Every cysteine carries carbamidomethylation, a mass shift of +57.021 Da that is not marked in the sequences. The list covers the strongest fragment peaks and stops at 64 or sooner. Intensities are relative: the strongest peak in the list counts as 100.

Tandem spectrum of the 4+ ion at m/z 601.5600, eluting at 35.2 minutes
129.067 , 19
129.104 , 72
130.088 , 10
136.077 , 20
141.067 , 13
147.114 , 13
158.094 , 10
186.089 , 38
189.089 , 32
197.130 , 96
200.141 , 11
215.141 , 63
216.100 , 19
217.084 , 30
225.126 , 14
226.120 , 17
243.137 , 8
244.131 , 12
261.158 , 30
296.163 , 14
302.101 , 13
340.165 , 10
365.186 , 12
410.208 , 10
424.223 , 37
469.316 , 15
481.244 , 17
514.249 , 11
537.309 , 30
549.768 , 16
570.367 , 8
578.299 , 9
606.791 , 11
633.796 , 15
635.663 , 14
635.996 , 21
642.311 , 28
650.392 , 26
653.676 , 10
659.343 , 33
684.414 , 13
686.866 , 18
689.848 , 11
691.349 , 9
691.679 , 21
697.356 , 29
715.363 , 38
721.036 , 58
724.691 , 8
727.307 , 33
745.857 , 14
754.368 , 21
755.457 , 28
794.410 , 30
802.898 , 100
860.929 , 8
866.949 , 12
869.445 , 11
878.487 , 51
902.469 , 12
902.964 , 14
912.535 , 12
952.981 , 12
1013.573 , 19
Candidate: EIANATAKPEDRNDPMLLYNK
Conf.: firm, 99%
Error: +8.7 ppm
Cleavages seen: 15 of 20
Taxon: Homo sapiens
Fragment ions:
802.898	y13^2
129.104	y1-18
215.141	a2
721.036	y19^3
878.487	y7
186.089	int. AN
424.223	y3
727.307	int. PEDRND
659.343	y17^3
261.158	y2
537.309	y4
697.356	y18^3
650.392	y5
754.368	y12^2
635.996	y16^3 isotope
136.077	Y immonium
481.244	b5-18
635.663	y16^3
902.964	y15^2 isotope
745.857	y12-17^2
296.163	b3-18
225.126	b2-18
147.114	y1
866.949	y14^2
244.131	y2-17
902.469	y15^2
952.981	y16^2
200.141	int. AK
689.848	y11^2
158.094	int. AN-28
130.088	y1-17
410.208	b4-18
578.299	y14^3
243.137	b2

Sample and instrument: The sample was prepared from Homo sapiens. Peptides were produced with trypsin as the protease. MS2 fragmentation method: HCD.